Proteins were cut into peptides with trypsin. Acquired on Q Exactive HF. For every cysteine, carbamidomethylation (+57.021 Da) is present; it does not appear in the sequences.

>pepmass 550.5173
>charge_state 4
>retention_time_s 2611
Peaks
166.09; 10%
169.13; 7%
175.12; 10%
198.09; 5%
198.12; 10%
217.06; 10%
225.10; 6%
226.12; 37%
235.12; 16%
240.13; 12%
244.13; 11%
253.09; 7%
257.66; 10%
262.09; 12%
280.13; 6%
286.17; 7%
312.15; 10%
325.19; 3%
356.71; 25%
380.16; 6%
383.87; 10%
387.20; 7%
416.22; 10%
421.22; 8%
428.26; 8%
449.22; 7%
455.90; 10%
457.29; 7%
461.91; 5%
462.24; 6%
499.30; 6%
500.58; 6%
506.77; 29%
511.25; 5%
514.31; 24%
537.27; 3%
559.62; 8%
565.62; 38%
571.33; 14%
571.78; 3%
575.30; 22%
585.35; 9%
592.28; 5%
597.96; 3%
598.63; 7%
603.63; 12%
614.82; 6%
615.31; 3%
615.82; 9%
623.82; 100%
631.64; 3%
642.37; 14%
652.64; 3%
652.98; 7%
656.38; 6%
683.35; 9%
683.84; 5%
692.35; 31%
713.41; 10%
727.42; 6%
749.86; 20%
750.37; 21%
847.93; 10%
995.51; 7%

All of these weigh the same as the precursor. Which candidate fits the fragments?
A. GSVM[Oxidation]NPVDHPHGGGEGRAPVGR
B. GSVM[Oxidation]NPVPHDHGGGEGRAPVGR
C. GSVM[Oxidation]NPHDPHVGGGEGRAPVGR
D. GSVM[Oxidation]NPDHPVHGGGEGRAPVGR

Choice A, GSVM[Oxidation]NPVDHPHGGGEGRAPVGR. Number of matched b and y ions: 17 for A, 13 for B, 10 for C and 12 for D.

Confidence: 99%
Fragment matches: 175.12 = y1, 428.26 = y4, 499.30 = y5, 356.71 = y7++, 506.77 = y11++, 575.30 = y12++, 383.87 = y12+++, 623.82 = y13++, 416.22 = y13+++, 692.35 = y14++, 461.91 = y14+++, 749.86 = y15++, 847.93 = y17++, 565.62 = y17+++, 603.63 = y18+++, 652.64 = y19+++, 244.13 = b3, 995.51 = y11-NH3, 614.82 = y13-H2O++, 615.31 = y13-NH3++, 683.35 = y14-H2O++, 683.84 = y14-NH3++, 226.12 = b3-H2O, 225.10 = internal DH-CO, 235.12 = internal HP, 253.09 = internal DH, 262.09 = internal M[Oxidation]N, 312.15 = internal PVD, 325.19 = internal APVG, 449.22 = internal PVDH, 462.24 = y14+++ isotope, 652.98 = y19+++ isotope